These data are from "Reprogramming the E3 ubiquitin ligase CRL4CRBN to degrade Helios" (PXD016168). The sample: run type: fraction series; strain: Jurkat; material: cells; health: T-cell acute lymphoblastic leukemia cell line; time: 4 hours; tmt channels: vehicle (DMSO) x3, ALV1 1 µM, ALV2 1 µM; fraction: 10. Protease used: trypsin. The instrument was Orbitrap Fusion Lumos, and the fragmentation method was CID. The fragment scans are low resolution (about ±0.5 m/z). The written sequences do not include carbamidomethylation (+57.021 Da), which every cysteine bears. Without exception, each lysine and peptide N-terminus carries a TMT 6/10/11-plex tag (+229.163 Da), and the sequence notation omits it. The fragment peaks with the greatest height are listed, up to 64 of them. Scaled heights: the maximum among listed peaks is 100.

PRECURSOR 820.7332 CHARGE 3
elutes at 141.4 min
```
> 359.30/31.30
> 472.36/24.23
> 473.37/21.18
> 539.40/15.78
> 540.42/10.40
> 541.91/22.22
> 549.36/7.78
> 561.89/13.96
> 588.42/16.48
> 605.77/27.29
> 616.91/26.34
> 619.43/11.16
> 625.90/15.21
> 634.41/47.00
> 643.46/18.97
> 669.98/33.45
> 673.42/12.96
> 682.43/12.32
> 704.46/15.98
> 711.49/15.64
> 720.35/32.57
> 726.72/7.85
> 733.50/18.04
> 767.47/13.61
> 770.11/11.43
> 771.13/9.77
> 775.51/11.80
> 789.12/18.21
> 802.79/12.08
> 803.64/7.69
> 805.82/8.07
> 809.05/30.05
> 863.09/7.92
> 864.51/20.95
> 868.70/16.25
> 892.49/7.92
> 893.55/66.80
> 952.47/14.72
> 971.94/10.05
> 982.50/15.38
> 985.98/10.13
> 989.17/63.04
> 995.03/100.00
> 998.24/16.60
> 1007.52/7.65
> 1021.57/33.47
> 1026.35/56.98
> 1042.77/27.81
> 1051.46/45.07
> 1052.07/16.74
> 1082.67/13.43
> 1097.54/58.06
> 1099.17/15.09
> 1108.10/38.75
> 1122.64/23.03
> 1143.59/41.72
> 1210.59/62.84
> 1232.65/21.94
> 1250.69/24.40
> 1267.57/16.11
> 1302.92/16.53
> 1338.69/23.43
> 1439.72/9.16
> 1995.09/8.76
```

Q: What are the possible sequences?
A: TCNVDYDIGATQCNFILAR, probability 99%

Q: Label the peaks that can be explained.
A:
m/z 995.03: b15(2+)
m/z 893.55: y7
m/z 1210.59: b8
m/z 1097.54: b7
m/z 634.41: b9(2+)
m/z 1051.46: b16(2+)
m/z 1143.59: b18(2+)
m/z 1108.10: b17(2+)
m/z 1021.57: y8
m/z 669.98: b10(2+)
m/z 720.35: b11(2+)
m/z 359.30: y3
m/z 1042.77: b16-18(2+)
m/z 616.91: y11-18(2+)
m/z 1250.69: y11
m/z 472.36: y4
m/z 1338.69: b10
m/z 1122.64: y9
m/z 1232.65: y11-18
m/z 864.51: b13(2+)
m/z 733.50: y6
m/z 588.42: y10-18(2+) or b3-17
m/z 1267.57: b9
m/z 704.46: b4
m/z 711.49: b11-18(2+)
m/z 982.50: b6
m/z 625.90: y11(2+)
m/z 1099.17: b17-18(2+)
m/z 561.89: y9(2+)
m/z 673.42: y12-18(2+)
m/z 682.43: y12(2+)
m/z 775.51: b12-18(2+)
m/z 619.43: y5
m/z 1439.72: b11
m/z 549.36: b7(2+)

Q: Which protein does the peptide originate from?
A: Adipocyte enhancer-binding protein 1 (AEBP1, Q8IUX7), residues 966 to 984.

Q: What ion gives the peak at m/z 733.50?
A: m/z 733.50 is assigned as y6, that is, the last 6 residues (NFILAR), charge 1+.